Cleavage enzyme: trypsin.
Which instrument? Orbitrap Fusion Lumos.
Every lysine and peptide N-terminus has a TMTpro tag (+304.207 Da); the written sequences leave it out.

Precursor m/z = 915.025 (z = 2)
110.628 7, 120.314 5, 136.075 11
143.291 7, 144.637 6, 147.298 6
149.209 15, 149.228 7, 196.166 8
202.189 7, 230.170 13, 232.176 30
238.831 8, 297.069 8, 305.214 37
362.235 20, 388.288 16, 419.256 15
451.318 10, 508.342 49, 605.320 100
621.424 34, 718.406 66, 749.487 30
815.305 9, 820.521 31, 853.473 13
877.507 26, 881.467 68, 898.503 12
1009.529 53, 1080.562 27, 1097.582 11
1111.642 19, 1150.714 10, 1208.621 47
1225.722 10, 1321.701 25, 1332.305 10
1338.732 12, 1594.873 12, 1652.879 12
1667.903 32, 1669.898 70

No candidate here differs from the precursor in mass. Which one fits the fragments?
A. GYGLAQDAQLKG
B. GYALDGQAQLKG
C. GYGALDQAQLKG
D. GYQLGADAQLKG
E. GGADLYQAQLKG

Final answer: E, GGADLYQAQLKG. Matched b and y ions per candidate: 10 for A, 11 for B, 11 for C, 10 for D and 15 for E.

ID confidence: 99%
Matched peaks:
b4+: 605.320
b6+: 881.467
b5+: 718.406
b7+: 1009.529
y2+: 508.342
b9+: 1208.621
whole tag: 305.214
y3+: 621.424
y5+: 820.521
y4+: 749.487
b8+: 1080.562
b11++: 877.507
b10+: 1321.701
b1+: 362.235
y7+: 1111.642
b2+: 419.256
a6+: 853.473
imm Y: 136.075